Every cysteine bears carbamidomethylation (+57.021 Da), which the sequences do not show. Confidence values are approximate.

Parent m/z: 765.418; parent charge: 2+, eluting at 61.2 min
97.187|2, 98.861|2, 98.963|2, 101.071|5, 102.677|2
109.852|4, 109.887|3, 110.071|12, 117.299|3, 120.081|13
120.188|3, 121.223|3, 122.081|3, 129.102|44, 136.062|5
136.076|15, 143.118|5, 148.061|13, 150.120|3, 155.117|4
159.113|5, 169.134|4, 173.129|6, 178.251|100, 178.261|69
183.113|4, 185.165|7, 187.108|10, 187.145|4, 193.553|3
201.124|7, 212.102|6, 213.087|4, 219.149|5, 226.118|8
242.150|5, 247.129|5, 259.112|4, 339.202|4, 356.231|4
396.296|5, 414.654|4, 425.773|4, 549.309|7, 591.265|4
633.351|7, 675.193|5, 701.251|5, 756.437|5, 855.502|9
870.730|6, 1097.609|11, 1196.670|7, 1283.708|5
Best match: ISTLRGQVGGQVSVE
Confidence in the match: 99%
Modified residues: none
Calculated mass: 1528.8209 Da
Intensity explained: 18%
Backbone bonds with an ion: 7 of 14
Protein match: Keratin, type I cytoskeletal 19 (KRT19, P08727)
Position in protein: 222-236
Neutral mass: 1528.821 Da
Residues the ladder does not order: I1-S2, T3-Q7, G9-Q11
Explained peaks: {"immonium Q": 101.071, "y1": 148.061, "a2": 173.129, "b2-H2O": 183.113, "b2": 201.124, "y2": 247.129, "b11^2+": 549.309, "b13-H2O^2+": 633.351, "b7": 756.437, "b8": 855.502, "b11": 1097.609, "b12": 1196.670, "b13": 1283.708}

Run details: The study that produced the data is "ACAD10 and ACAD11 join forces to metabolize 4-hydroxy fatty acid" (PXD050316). Derived from Homo sapiens. Experimental condition: material: cell lysate affinity pull-down; extract: anti-HA pull-down. Proteolysis was carried out with Glu-C. Acquisition details: instrument Orbitrap Fusion Lumos, fragmentation HCD.